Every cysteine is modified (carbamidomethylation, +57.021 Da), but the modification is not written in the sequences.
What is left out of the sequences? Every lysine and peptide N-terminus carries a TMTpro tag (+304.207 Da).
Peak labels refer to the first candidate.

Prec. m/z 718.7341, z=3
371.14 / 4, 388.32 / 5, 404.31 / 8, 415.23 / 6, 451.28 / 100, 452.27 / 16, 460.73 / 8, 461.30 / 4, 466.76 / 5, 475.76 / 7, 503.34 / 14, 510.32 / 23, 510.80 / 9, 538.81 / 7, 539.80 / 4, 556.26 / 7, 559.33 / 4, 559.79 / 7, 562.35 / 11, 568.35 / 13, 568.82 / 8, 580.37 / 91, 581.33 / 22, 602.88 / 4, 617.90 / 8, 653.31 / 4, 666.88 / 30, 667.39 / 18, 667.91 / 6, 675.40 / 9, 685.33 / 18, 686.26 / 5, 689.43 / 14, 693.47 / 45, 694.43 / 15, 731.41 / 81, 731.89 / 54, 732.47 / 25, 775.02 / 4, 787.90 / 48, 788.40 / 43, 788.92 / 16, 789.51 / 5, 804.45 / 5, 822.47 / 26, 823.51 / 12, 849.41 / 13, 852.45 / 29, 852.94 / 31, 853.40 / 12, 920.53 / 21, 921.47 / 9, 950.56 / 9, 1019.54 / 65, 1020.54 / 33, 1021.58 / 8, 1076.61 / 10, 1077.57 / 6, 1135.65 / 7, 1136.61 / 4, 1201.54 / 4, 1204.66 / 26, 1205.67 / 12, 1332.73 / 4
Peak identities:
  451.28 y1+
  580.37 y2+
  731.41 b10++
  1019.54 b6+
  787.90 b11++
  693.47 y3+
  1020.54 b6+ 13C
  852.94 b12++
  666.88 b9++
  822.47 y4+
  1204.66 b8+
  510.32 b6++
  581.33 y2+ 13C
  920.53 b5+
  452.27 y1+ 13C
  694.43 y3+ 13C
  689.43 b3+
  503.34 b2+
  568.35 y7++
  849.41 b4+
  1205.67 b8+ 13C
  823.51 y4+ 13C
  562.35 y2-H2O+
  1076.61 b7+
  921.47 b5+ 13C
  950.56 y5+
  675.40 y3-H2O+
  460.73 b5++
  617.90 y8++
  404.31 b1+
  538.81 b7++
  1135.65 y7+
  475.76 y5++
  1077.57 b7+ 13C
  804.45 y4-H2O+
  1136.61 y7+ 13C
  602.88 b8++
  559.33 y7-H2O++
  1332.73 b9+
  653.31 y9++
Ranked matches:
  VVWCAVGQQELEK, probability 99%
Modifications: only the fixed ones
Mass error: +0.2 ppm
Intensity explained: 74%
Backbone bonds with an ion: 12 of 12
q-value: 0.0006

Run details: Sample from Macaca mulatta. Recorded for this sample: run type: fraction series; material: seminal fluid; mixed conditions: pre-THC, moderate THC, heavy THC and post-discontinuation samples plus pooled reference. Digested with trypsin. For these measurements the instrument was Orbitrap Fusion. Fragment m/z values are accurate only to about 0.5.